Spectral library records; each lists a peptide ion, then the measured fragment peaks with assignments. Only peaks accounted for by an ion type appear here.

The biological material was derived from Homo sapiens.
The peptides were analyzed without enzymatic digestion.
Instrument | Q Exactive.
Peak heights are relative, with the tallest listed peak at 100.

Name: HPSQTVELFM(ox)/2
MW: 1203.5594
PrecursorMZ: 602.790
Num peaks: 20
166.053 100 y1
173.129 13 int. TV-CO
201.124 6 int. TV
212.102 4 int. QT-H2O
230.114 4 int. QT
235.119 24 b2
249.123 12 y2-CH4SO
304.141 5 b3-H2O
313.121 50 y2
551.266 4 b5
632.317 6 b6-H2O
642.309 8 int. PSQTVE
650.328 8 b6
761.351 20 b7-H2O
779.367 53 b7
864.459 24 a8
874.445 30 b8-H2O
892.455 49 b8
1021.511 16 b9-H2O
1039.527 14 b9
Estimated confidence: firm

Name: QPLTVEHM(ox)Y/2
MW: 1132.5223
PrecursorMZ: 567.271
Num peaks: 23
136.076 100 Y immonium
182.081 4 y1
208.108 10 b2-H2O
209.091 11 b2-NH3
265.118 7 y2-CH4SO
329.116 10 y2
402.177 5 y3-CH4SO
414.143 4 int. EHM(ox)
423.224 5 b4-NH3
466.177 12 y3
476.733 4 b8++
513.209 4 int. VEHM(ox)
577.209 7 y4-H2O
595.219 13 y4
630.287 4 y5-CH4SO
650.352 20 b6-H2O
694.278 15 y5
731.330 8 y6-CH4SO
787.411 53 b7-H2O
795.332 16 y6
844.420 7 y7-CH4SO
908.416 15 y7
934.444 17 b8-H2O
Estimated confidence: firm

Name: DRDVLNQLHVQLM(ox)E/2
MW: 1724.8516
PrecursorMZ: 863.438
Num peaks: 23
231.098 5 y2-CH4SO
261.126 6 int. LM(ox)
295.096 11 y2
408.180 10 y3
486.225 4 b4
518.228 9 y4-H2O
536.237 5 y4
599.315 7 b5
708.366 5 y6-CH4SO
713.359 6 b6
716.376 25 b12++
772.362 12 y6
841.407 13 b7
854.926 6 prec-NH3++
885.452 4 y7
926.508 13 a8
954.495 44 b8
1063.564 10 a9
1091.554 88 b9
1190.622 65 b10
1318.687 100 b11
1514.811 21 b13-CH4SO
1578.811 24 b13
Estimated confidence: firm

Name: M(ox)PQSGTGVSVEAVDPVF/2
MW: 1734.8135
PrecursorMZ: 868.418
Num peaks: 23
120.079 27 F immonium
166.087 7 y1
265.155 16 y2
286.139 8 int. AVD
312.154 57 int. VDP
313.149 1 int. PQS
316.149 11 int. SVE
362.207 100 y3
415.184 13 int. EAVD
477.233 33 y4
710.342 16 b8-CH4SO
756.335 40 b8-H2O
774.345 35 b8
843.364 39 b9-H2O
861.377 22 b9
942.438 81 b10-H2O
960.446 16 b10
1071.490 14 b11-H2O
1089.478 24 b11
1160.516 42 b12
1195.600 26 b13-CH4SO
1259.586 16 b13
1374.625 51 b14
Estimated confidence: firm

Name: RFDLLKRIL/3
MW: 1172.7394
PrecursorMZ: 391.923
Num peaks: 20
120.079 6 F immonium
256.681 3 y4-NH3++
265.195 3 y4++
304.176 5 b2
401.286 17 y3
402.176 4 b3-NH3
419.203 100 b3
456.774 3 b7-NH3++
504.293 3 a4
511.371 3 y4-H2O
512.354 5 y4-NH3
529.382 98 y4
532.288 57 b4
617.376 5 a5
642.465 50 y5
645.374 7 b5
755.549 14 y6
929.568 10 b7
1025.631 5 b8-NH3
1173.743 34 prec
Estimated confidence: firm

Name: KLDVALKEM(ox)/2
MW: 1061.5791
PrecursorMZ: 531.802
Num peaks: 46
166.053 13 y1
214.192 3 a2
215.103 3 int. DV
224.176 7 b2-H2O
225.160 4 b2-NH3
242.186 19 b2
277.085 15 y2-H2O
286.140 19 int. DVA
295.096 7 y2
313.225 4 int. ALK
328.187 3 int. LDV
339.204 5 b3-H2O
340.186 7 b3-NH3
357.213 12 b3
359.192 6 y3-CH4SO
371.228 4 int. LKE
399.224 22 int. LDVA
423.190 36 y3
428.290 7 a4
440.268 2 b8-H2O++
442.267 5 int. ALKE
449.274 3 b8++
456.283 6 b4
499.324 3 a5
510.290 2 b5-NH3
522.790 5 prec-H2O++
523.281 8 prec-NH3++
527.317 9 b5
536.276 26 y4
543.311 2 y5-CH4SO
607.312 44 y5
612.410 5 a6
640.404 14 b6
642.382 3 y6-CH4SO
706.380 28 y6
757.408 14 y7-CH4SO
768.497 7 b7
803.396 4 y7-H2O
804.383 2 y7-NH3
821.405 78 y7
870.498 10 y8-CH4SO
879.533 6 b8-H2O
897.543 7 b8
916.478 3 y8-H2O
934.485 45 y8
1062.585 100 prec
Estimated confidence: firm